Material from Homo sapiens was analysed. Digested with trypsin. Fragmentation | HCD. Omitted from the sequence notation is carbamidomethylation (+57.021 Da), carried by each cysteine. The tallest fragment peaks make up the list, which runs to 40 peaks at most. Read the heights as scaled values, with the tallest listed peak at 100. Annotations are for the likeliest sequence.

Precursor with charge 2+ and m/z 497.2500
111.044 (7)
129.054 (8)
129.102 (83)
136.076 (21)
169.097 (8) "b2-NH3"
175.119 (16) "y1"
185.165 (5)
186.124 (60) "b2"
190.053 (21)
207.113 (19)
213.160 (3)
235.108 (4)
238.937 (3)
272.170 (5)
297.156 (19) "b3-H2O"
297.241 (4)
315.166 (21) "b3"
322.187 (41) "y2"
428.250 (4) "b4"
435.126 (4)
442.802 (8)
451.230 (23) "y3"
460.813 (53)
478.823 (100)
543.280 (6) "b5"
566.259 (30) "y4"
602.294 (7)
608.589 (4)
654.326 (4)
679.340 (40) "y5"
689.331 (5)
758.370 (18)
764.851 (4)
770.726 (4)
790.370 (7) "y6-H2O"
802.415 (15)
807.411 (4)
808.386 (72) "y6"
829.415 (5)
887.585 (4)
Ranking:
* GKELN[+0.9840]EFR	fairly high
Modified residues: deamidation on N5 | Mass error: -7.3 ppm | Intensity explained: 45% | Cleavages seen: 6 of 7 | Protein: Prefoldin subunit 2 (PFDN2, Q9UHV9) | Precursor neutral mass: 992.485 Da | Residues the ladder does not order: G1-K2